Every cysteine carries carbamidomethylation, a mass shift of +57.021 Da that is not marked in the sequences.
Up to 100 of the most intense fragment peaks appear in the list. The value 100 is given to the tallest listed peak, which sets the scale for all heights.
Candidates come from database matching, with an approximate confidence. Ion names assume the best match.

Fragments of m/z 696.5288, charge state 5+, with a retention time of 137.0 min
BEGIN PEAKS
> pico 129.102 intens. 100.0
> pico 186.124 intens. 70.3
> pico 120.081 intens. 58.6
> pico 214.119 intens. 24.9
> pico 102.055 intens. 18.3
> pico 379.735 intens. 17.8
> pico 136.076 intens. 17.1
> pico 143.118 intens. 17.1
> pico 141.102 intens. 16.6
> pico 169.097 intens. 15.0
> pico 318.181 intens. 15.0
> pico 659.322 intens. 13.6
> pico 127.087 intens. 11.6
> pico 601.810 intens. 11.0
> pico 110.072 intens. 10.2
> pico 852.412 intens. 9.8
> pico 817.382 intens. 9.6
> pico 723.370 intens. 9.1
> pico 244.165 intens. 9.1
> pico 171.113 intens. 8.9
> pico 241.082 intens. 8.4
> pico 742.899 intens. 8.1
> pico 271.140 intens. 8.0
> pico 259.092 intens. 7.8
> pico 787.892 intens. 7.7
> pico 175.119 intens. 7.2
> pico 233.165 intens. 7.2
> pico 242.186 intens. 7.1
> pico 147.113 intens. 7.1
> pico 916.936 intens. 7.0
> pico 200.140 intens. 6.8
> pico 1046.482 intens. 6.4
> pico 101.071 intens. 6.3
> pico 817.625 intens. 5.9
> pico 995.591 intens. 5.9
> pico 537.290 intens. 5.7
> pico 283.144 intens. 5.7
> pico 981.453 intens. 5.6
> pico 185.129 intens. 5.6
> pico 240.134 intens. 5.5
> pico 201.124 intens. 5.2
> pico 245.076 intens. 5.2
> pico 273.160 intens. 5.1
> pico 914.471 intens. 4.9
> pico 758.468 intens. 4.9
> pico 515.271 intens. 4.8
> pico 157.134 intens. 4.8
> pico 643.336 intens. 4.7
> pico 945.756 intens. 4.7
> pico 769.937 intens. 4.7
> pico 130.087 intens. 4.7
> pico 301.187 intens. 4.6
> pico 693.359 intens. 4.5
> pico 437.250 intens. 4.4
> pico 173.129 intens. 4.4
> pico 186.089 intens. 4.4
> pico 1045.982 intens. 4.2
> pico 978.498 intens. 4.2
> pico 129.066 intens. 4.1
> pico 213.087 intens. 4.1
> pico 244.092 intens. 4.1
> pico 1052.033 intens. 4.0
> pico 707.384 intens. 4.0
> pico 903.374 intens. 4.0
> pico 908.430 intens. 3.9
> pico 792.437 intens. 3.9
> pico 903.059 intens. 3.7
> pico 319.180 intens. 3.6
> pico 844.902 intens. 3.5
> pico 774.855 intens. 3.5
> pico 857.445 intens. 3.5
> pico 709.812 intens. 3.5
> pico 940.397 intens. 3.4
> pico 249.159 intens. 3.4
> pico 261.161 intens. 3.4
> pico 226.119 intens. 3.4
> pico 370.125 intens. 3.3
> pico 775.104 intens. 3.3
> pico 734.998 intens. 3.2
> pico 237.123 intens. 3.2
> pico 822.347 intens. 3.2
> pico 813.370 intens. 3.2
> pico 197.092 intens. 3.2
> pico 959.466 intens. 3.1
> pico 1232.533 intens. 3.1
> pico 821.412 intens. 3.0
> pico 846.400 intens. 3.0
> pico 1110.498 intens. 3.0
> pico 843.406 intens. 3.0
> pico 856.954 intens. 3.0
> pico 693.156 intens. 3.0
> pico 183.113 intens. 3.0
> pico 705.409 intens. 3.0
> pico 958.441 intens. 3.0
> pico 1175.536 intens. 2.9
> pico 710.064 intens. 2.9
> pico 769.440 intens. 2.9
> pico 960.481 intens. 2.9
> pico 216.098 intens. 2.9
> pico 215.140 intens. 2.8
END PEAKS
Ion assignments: 175.119 y1 +R, 758.468 y7, 379.735 y7(2+), 437.250 y8(2+) +D, 537.290 y10(2+) +AE, 601.810 y11(2+) +E, 659.322 y12(2+) +D, 723.370 y13(2+) +K, 787.892 y14(2+) +E, 852.412 y15(2+) +E, 916.936 y16(2+) +E, 981.453 y17(2+) +E, 1045.982 y18(2+) +E, 1110.498 y19(2+) +E, 1232.533 y21(2+) +DE, 903.059 y23(3+) +NE, 945.756 y24(3+) +K, 214.119 b2 +NV, 271.140 b3 +G, 515.271 y5-NH3, 843.406 y15-H2O(2+), 908.430 y16-NH3(2+), 197.092 b2-NH3, 186.124 a2, 318.181 internal GIF, 102.055 E immonium, 120.081 F immonium, 1046.482 y18(2+) iso1
Best hit: NVGIFLKNEDEEEEEEEKDEAEDLLGRGSR (0.99)
Formula: C144H228N40O60
Theoretical neutral mass: 3477.6019 Da
Cleavages seen: 18 of 29
Protein match: FACT complex subunit SPT16 (SUPT16H, Q9Y5B9)
Organism: Homo sapiens

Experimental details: The sample material stems from Homo sapiens. The sample: material: peripheral blood mononuclear cells; treatment: inflammatory stimulation plus dexamethasone; extract: nuclear proteins; method: Q Exactive LC-MS/MS. Enzyme used for proteolysis: trypsin. Fragmentation technique: HCD.